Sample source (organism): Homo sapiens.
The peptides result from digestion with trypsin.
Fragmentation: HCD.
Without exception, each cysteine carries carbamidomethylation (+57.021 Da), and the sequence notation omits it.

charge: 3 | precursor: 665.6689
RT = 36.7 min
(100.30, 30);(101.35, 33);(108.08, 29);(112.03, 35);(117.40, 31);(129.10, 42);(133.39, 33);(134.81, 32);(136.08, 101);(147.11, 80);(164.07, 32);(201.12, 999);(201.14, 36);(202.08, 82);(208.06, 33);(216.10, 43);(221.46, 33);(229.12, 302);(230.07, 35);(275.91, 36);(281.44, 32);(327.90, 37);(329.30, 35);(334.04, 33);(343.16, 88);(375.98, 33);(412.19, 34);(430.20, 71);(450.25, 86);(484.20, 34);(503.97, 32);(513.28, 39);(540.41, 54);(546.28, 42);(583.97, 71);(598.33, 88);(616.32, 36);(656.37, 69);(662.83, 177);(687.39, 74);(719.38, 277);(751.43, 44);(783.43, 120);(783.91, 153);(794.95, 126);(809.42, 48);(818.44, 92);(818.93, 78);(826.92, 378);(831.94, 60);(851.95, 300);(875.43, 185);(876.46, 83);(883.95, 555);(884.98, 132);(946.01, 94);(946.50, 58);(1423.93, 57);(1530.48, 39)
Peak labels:
m/z 129.10: y1-H2O
m/z 136.08: Imm-Y
m/z 147.11: y1
m/z 201.12: a2
m/z 202.08: int. NS
m/z 216.10: int. SQ
m/z 229.12: b2
m/z 343.16: b3
m/z 412.19: b4-H2O
m/z 430.20: b4
m/z 450.25: y3
m/z 598.33: y9^2
m/z 662.83: y10^2
m/z 719.38: y11^2
m/z 826.92: y13^2
m/z 851.95: y14-CH4SO^2
m/z 875.43: y14-NH3^2
m/z 883.95: y14^2
Call: DLNSQLEYLRTPDM[Oxidation]RK
Confidence in the match: 99%
Lower-ranked matches: none close
Chemical formula: C84H139N25O29S; Theoretical neutral mass: 1993.9891 Da; Error: -2.1 ppm; Share of listed intensity explained: 64%; Bonds covered: 8 of 15; Protein match: Structural maintenance of chromosomes flexible hinge domain-containing protein 1 (SMCHD1, A6NHR9); Protein positions: 1925-1940; Order not fixed by the main ion series: D1-L2, Y8-D13, M14-R15